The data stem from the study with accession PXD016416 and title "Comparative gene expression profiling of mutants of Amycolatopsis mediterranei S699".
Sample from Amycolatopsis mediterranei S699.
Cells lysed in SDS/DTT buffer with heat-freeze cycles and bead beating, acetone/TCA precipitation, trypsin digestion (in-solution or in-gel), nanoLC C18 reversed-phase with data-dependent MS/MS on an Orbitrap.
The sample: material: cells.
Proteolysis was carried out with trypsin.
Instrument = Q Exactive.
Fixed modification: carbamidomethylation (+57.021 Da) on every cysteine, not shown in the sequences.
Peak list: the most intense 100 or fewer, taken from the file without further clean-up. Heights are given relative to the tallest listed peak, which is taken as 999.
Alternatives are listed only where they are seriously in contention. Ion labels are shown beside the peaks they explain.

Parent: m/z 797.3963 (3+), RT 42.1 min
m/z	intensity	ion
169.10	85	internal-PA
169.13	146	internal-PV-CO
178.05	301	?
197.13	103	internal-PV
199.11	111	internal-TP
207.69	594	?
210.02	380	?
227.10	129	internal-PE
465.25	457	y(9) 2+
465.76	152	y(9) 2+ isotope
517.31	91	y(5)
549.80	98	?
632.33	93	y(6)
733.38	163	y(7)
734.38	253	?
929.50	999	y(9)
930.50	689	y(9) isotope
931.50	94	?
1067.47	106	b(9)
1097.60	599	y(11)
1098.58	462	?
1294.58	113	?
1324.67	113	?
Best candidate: KPPYFEGM(+15.99)TPEPAPVTDITGAR, strong, 90%
Modifications: oxidation on M8; Molecular formula: C107H164N26O34S; Calculated mass: 2389.1624 Da; Precursor error: +2.0 ppm; Bond coverage: 6 of 21; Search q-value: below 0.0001; Protein: Aconitate hydratase A (RAM_25225, A0A9R0NZK6); Location: 682-703; Protein's organism: Amycolatopsis mediterranei; Measured neutral mass: 2389.167 Da